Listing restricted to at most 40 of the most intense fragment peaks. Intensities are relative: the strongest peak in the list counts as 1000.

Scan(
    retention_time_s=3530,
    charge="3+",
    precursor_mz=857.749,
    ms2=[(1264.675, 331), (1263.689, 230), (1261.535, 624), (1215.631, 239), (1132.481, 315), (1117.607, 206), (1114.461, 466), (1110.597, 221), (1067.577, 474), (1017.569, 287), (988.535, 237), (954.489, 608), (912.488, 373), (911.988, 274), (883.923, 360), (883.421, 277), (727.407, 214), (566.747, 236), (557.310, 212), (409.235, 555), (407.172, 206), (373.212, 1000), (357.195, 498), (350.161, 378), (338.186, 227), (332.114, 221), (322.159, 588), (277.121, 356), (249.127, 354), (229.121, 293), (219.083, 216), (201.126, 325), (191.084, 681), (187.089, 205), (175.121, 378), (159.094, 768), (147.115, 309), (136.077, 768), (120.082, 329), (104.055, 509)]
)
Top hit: M(+15.99)VHNGIEYGDMQLISESYDILK
ID confidence: about even, 60%
Runners-up: something unlisted, about even, 40%
Ions assigned:
104.055: imm. M
136.077: imm. Y
147.115: y1
566.747: b10++
954.489: y8
1067.577: y9
1132.481: b10

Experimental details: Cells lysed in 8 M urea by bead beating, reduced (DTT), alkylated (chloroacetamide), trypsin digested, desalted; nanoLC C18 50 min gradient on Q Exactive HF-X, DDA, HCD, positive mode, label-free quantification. Sample conditions: material: bacterial cells; medium: meat simulation medium; time: exponential growth phase. Enzyme: trypsin. Acquired on Q Exactive HF-X with HCD.